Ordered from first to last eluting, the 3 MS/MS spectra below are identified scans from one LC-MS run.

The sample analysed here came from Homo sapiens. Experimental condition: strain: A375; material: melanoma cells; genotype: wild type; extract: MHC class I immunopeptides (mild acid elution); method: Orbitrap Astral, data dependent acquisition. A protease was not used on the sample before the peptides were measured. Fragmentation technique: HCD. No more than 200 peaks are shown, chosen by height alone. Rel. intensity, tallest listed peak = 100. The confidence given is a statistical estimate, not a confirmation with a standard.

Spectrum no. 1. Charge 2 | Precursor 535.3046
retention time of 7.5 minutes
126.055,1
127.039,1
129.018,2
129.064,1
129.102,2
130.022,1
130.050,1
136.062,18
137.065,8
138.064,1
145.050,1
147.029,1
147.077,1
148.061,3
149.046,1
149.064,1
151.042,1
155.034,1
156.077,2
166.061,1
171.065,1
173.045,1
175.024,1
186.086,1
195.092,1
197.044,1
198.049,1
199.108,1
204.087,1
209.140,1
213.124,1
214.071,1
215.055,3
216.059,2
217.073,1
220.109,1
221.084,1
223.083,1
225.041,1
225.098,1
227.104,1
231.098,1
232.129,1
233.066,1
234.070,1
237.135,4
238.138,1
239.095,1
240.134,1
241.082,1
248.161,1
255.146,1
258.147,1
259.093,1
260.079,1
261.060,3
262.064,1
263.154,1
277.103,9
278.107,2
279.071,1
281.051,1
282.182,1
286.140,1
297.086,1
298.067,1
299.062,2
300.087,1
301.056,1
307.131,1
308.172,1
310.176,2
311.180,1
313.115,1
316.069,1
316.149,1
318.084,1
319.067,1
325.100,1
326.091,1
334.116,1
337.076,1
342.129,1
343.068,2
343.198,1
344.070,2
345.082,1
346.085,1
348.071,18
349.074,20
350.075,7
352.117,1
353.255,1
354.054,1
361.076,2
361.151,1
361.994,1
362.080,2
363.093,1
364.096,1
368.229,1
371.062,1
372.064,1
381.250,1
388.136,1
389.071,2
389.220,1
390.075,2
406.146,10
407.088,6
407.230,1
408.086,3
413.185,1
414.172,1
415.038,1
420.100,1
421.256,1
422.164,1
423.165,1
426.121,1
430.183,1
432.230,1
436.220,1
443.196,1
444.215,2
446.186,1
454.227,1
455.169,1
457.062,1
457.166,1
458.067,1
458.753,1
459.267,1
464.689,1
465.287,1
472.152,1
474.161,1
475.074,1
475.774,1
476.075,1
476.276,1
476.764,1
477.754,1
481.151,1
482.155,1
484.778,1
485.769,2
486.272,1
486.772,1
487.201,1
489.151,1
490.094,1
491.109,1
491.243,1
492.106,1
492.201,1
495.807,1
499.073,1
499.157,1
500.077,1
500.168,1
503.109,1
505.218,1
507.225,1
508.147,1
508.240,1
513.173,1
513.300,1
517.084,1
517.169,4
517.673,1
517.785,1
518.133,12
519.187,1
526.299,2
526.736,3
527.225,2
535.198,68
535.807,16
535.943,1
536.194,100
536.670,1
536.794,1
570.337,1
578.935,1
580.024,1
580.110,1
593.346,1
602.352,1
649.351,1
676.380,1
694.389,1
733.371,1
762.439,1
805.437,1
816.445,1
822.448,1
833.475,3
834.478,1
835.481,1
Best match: VHAITATQKT - highly likely, 90%
Matched peaks:
237.135 b2
833.475 y8
526.299 precursor-H2O++
485.769 y9++
834.478 y8 isotope
308.172 b3
486.272 y9++ isotope
762.439 y7
822.448 b8
248.161 y2
649.351 y6
238.138 b2 isotope
486.772 y9++ 2nd isotope
676.380 b7-H2O
209.140 a2
835.481 y8 2nd isotope
421.256 b4
694.389 b7
593.346 b6
475.774 b9++
476.764 y9-H2O++
816.445 y8-NH3

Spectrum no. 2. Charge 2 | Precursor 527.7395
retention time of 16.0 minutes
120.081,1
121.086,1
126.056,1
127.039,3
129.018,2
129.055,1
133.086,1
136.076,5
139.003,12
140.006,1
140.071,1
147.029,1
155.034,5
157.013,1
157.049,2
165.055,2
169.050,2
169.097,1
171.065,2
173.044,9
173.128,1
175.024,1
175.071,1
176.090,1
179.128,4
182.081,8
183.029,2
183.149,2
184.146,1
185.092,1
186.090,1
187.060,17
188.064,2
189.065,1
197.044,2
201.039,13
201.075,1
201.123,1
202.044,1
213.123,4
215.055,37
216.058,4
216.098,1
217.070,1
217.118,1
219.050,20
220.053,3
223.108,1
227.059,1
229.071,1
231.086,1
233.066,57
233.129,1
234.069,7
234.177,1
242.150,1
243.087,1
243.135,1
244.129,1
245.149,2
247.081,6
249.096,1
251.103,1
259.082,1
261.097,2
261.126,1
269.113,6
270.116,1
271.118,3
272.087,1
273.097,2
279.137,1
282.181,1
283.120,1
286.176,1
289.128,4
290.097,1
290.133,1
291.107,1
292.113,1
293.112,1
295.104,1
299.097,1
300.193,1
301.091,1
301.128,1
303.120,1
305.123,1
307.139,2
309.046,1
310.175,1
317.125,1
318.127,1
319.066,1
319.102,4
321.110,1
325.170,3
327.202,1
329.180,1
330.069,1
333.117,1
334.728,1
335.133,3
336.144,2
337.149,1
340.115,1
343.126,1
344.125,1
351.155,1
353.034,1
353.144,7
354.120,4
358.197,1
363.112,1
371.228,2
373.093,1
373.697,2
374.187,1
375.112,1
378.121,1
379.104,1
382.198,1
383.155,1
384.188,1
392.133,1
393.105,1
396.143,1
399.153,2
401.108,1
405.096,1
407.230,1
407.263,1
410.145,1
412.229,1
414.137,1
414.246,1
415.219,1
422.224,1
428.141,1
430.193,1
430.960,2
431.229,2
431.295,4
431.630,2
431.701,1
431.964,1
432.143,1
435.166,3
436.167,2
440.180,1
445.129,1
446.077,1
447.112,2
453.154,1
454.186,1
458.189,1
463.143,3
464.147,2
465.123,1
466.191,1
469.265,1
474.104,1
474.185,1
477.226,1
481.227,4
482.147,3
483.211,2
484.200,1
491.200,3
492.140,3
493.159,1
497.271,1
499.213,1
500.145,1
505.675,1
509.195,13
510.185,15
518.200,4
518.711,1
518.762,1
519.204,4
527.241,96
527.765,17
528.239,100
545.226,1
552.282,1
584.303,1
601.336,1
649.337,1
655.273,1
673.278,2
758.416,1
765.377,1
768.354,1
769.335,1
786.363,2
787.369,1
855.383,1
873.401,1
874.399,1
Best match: SSDPASQLSY - highly likely, 90%
Matched peaks:
182.081 y1
269.113 y2
136.076 immonium Y
786.363 b8
673.278 b7
873.401 b9
272.087 b3-H2O
765.377 y7
855.383 b9-H2O
458.189 b5
290.097 b3
270.116 y2 isotope
175.071 b2
787.369 b8 isotope
430.193 a5
655.273 b7-H2O
440.180 b5-H2O
382.198 y3
768.354 b8-H2O
545.226 b6
874.399 b9 isotope
769.335 b8-NH3
251.103 y2-H2O

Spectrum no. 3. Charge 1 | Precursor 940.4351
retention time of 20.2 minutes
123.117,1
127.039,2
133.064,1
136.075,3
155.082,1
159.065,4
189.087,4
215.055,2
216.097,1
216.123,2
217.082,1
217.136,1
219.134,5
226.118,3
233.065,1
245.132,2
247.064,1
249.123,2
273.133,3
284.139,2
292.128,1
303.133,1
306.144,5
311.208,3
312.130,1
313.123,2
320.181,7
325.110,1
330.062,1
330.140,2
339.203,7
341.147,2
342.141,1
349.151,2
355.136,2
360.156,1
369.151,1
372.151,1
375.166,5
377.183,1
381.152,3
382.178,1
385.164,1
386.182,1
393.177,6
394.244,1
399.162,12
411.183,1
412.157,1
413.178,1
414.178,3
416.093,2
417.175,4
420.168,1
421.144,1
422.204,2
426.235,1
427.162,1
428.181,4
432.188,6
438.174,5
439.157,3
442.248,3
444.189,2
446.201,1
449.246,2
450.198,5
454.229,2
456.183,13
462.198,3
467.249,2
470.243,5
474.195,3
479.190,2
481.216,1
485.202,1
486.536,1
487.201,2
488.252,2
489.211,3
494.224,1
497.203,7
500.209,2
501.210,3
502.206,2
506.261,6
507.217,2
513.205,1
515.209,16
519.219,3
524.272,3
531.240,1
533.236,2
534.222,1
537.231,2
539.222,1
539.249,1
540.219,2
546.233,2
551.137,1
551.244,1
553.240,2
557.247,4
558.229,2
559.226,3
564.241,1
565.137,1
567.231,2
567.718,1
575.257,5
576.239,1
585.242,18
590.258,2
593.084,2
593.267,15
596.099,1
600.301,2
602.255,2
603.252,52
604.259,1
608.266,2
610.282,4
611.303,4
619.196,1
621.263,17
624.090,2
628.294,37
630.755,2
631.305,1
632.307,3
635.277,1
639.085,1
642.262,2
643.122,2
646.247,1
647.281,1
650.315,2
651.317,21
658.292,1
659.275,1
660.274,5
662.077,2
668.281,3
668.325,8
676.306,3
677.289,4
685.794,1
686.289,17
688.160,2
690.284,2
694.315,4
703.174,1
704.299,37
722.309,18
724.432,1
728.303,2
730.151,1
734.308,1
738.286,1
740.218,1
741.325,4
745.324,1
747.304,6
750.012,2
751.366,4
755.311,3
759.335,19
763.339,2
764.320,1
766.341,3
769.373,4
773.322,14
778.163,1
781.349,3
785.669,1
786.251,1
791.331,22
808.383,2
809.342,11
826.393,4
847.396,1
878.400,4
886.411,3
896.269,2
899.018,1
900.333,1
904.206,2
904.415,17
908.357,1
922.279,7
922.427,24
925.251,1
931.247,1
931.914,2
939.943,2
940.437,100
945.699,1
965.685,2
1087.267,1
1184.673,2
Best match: GGGTGSGFTSL - almost certain, 99%
Matched peaks:
940.437 precursor
603.252 b8-H2O
704.299 b9-H2O
922.427 precursor-H2O
791.331 b10-H2O
722.309 b9
621.263 b8
593.267 a8
456.183 b7-H2O
399.162 b6-H2O
809.342 b10
668.325 y7
320.181 y3
506.261 y5-H2O
393.177 internal SGFT
306.144 internal GFT
219.134 y2
611.303 y6
694.315 a9
826.393 y9
769.373 y8
189.087 internal TS
417.175 b6
751.366 y8-H2O
524.272 y5
474.195 b7
781.349 a10
650.315 y7-H2O
349.151 internal GSGF
808.383 y9-H2O
467.249 y4
330.140 b5
249.123 internal FT
446.201 a7
312.130 b5-H2O
292.128 internal SGF
216.097 internal GGT
604.259 b8-H2O isotope